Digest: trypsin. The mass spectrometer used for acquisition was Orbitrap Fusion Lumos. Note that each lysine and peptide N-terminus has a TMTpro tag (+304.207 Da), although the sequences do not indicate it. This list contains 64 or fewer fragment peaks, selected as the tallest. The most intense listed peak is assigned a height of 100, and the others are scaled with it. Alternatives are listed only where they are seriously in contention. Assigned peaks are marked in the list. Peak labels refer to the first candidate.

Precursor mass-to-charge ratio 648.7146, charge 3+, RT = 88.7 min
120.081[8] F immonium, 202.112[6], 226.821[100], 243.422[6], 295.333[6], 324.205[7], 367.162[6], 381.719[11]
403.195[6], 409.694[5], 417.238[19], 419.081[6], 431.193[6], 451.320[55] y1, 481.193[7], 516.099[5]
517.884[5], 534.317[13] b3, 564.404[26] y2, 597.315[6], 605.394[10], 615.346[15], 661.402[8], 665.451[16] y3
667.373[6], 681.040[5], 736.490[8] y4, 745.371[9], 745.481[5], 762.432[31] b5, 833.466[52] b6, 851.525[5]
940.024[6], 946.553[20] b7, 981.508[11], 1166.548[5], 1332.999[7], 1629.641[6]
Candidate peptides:
1. ATGLDALFDATIK - 60%
2. ATGLDALFDATLK - 35%
Precursor neutral mass: 1943.122 Da